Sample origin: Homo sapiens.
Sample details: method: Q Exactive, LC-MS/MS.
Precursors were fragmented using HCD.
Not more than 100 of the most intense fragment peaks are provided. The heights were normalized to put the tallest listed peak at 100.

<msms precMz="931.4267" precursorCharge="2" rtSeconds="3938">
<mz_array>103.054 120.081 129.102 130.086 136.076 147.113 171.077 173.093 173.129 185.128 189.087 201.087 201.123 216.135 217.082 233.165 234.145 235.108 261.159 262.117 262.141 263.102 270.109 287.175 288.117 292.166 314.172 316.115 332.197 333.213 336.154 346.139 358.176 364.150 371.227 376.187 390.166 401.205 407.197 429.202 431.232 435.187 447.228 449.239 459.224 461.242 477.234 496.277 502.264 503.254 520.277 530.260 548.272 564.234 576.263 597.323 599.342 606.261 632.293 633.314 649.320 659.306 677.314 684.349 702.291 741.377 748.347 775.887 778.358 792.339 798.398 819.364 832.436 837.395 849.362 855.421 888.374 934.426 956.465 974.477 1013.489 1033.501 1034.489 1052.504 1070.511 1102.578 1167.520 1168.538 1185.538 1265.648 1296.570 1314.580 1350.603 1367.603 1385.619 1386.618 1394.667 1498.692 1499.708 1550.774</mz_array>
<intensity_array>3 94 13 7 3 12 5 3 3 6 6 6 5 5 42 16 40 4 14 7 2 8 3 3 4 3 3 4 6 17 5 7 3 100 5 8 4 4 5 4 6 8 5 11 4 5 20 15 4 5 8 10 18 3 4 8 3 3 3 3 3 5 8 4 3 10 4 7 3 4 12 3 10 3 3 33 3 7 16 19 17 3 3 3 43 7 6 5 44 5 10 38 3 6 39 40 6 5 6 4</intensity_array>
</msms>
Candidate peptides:
#1 TDFLAEDGGTGGGSTYVSK: 99%
Mods: none
Elemental formula: C79H120N20O32
Precursor error: +0.6 ppm
Matched intensity: 81%
Cleavages seen: 17 of 18
Protein match: Eukaryotic translation initiation factor 4B (EIF4B, P23588)
Order taken from the database: T1-D2
Labelled peaks: 120.081 (imm. F) | 129.102 (y1-H2O) | 130.086 (y1-NH3) | 136.076 (imm. Y) | 147.113 (y1) | 173.093 (int AE-CO) | 185.128 (int LA) | 189.087 (a2) | 201.087 (int AE) | 216.135 (y2-H2O) | 217.082 (b2) | 233.165 (int FL-CO) | 234.145 (y2) | 235.108 (int DF-CO) | 261.159 (int FL) | 263.102 (int DF) | 314.172 (int LAE) | 316.115 (int AED) | 332.197 (int FLA) | 333.213 (y3) | 336.154 (a3) | 346.139 (b3-H2O) | 364.150 (b3) | 376.187 (int DFL) | 449.239 (a4) | 459.224 (b4-H2O) | 461.242 (int FLAE) | 477.234 (b4) | 496.277 (y4) | 520.277 (a5) | 530.260 (b5-H2O) | 548.272 (b5) | 597.323 (y5) | 649.320 (a6) | 659.306 (b6-H2O) | 677.314 (b6) | 684.349 (y6) | 741.377 (y7) | 792.339 (b7) | 798.398 (y8) | 849.362 (b8) | 855.421 (y9) | 888.374 (b9-H2O) | 956.465 (y10) | 1013.489 (y11) | 1052.504 (y12-H2O) | 1070.511 (y12) | 1167.520 (y13-H2O) | 1185.538 (y13) | 1296.570 (y14-H2O) | 1314.580 (y14) | 1367.603 (y15-H2O) | 1385.619 (y15) | 1386.618 (y15 iso1) | 1498.692 (y16)